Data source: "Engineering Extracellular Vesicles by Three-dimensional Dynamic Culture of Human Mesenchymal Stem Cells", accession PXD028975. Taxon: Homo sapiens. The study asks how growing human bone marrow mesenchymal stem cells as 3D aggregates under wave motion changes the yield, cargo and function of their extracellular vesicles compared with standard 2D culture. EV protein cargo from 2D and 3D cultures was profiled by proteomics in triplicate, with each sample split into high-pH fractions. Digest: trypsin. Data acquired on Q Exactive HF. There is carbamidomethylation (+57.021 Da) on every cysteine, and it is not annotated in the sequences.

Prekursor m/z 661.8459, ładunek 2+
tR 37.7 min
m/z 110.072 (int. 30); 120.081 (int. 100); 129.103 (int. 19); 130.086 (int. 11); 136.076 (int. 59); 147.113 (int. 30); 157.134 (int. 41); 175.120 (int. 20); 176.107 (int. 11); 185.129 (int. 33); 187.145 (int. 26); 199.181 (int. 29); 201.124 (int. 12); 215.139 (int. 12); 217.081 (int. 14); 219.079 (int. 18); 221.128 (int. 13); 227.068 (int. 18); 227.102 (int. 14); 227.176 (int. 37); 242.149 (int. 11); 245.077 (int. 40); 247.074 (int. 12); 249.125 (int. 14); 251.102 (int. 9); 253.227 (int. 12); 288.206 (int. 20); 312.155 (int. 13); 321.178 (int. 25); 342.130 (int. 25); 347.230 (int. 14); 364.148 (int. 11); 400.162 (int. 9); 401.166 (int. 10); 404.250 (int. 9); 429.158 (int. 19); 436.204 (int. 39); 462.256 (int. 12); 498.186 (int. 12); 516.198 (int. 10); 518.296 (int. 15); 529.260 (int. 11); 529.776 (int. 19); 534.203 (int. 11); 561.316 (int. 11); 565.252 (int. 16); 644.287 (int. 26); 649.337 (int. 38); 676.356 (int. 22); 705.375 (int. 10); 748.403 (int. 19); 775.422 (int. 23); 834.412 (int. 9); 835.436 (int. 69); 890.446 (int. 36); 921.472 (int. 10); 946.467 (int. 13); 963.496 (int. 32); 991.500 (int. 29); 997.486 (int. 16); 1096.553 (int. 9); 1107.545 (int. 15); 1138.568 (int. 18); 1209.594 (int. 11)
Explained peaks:
m/z 147.113: y1 +K
m/z 347.230: y3 +SI
m/z 462.256: y4 +D
m/z 561.316: y5 +V
m/z 676.356: y6 +D
m/z 775.422: y7 +V
m/z 890.446: y8 +D
m/z 991.500: y9 +T
m/z 1138.568: y10 +F
m/z 1209.594: y11 +A
m/z 185.129: b2 +LA
m/z 129.103: y1-H2O
m/z 130.086: y1-NH3
m/z 157.134: a2
m/z 120.081: imm F
First choice: LAFTDVDVDSIK, very high, 99%
Modified residues: none | Monoisotopic mass: 1321.6765 Da | Error: +0.5 ppm | Intensity explained: 30% | Backbone bonds with an ion: 10 of 11 | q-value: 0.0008 | Protein: Fibronectin (FN1, P02751) | Protein positions: 1729-1740 | Species: Homo sapiens | Neutral mass: 1321.677 Da